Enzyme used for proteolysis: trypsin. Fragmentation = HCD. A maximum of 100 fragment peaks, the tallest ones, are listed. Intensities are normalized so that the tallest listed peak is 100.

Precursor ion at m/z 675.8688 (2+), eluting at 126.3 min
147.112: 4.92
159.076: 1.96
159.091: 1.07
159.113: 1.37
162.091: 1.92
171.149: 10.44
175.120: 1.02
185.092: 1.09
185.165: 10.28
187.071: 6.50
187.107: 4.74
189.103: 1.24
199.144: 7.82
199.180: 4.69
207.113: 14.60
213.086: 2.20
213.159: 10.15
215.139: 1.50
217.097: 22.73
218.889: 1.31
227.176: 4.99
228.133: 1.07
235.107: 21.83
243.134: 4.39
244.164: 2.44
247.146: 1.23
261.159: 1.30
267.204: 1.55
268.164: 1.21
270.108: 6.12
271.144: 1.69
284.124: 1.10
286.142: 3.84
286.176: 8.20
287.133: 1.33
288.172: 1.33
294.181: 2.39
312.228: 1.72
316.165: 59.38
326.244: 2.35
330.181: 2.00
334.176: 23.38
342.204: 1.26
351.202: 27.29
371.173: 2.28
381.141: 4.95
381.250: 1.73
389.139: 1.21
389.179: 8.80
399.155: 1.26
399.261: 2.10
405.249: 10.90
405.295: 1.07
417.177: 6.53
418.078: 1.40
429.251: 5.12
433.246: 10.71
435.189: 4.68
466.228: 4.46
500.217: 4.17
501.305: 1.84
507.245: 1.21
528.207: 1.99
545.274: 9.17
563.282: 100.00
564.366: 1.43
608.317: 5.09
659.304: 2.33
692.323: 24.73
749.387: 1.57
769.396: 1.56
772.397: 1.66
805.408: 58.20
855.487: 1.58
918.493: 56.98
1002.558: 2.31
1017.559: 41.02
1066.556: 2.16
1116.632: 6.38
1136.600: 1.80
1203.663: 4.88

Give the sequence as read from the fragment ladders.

Since the precursor at m/z 675.8688 has charge 2+, its neutral mass is 1349.723 Da.

y series (read from the C-terminus; start 19.018, water plus a proton):
y1 147.112: +128.094 = K
y2 294.181: +147.069 = F
y3 351.202: +57.021 = G
y4 466.228: +115.026 = D
y5 563.282: +97.054 = P
y6 692.323: +129.041 = E
y7 805.408: +113.085 = L/I
y8 918.493: +113.085 = L/I
y9 1017.559: +99.066 = V
y10 1116.632: +99.073 = V
y11 1203.663: +87.031 = S
Going from the last y ion to the whole peptide (MH+): 147.07 = F

In the b series, reading runs from the N-terminus and begins at a proton (1.007):
b2 235.107: +234.100 = a gap, perhaps A + Y, or F + S, or H + P
b3 334.176: +99.069 = V
b4 433.246: +99.070 = V

With a calculated mass of 1349.723 Da, FSVVILEPDGFK is the matched peptide. The mass differences alone cannot distinguish L from I.

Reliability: very high
Assignments:
- 147.112: y(1)
- 159.113: int SV-CO
- 171.149: int VV-CO
- 185.092: int PD-CO
- 185.165: int VI-CO
- 187.107: int SV
- 199.144: int VV
- 199.180: int IL-CO
- 207.113: a(2)
- 213.086: int PD
- 213.159: int VI
- 215.139: int LE-CO
- 217.097: b(2)-H2O
- 227.176: int IL
- 235.107: b(2)
- 243.134: int LE
- 268.164: int SVV-H2O
- 270.108: int PDG
- 286.176: int SVV
- 294.181: y(2)
- 312.228: int VVI
- 316.165: b(3)-H2O
- 326.244: int VIL
- 334.176: b(3)
- 351.202: y(3)
- 399.261: int SVVI
- 405.249: a(4)
- 417.177: int PDGF
- 433.246: b(4)
- 466.228: y(4)
- 545.274: y(5)-H2O
- 563.282: y(5)
- 692.323: y(6)
- 805.408: y(7)
- 918.493: y(8)
- 1017.559: y(9)
- 1116.632: y(10)
- 1203.663: y(11)